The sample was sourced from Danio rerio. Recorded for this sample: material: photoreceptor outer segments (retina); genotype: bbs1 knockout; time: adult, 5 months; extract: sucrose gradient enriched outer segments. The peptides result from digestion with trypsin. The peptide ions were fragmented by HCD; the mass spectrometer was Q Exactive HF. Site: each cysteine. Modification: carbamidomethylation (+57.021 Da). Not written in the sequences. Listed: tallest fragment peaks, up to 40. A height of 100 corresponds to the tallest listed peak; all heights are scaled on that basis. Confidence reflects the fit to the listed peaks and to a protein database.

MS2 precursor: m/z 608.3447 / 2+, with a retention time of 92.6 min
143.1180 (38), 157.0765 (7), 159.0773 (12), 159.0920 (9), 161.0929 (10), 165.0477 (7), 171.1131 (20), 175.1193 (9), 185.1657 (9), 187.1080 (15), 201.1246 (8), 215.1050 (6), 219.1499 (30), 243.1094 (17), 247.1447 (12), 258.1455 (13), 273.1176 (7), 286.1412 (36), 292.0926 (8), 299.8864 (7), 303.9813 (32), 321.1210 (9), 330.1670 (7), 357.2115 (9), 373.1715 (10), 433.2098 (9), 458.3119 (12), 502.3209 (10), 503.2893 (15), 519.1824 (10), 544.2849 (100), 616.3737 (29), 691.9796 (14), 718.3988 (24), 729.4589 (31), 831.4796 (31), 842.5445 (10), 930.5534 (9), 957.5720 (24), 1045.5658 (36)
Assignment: AVDVITDLLEK
Confidence: 99%
PTMs: none
Formula: C54H94N12O19
Intensity explained: 32%
Bond coverage: 5 of 10
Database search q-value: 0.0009
Protein match: Secernin-3 (scrn3, Q803W1)
Residues: 124-134
Organism: Danio rerio
Neutral mass: 1214.675 Da
Stretches of unproven order: A1-V2, T6-D7, L8-K11
Ion assignments:
a(2)+: 143.1180
b(3)+: 286.1412
y(9)+: 1045.5658
y(7)+: 831.4796
y(6)+: 718.3988
b(2)+: 171.1131
a(3)+: 258.1455
y(4)+: 502.3209
y(8)+: 930.5534
internal ITD: 330.1670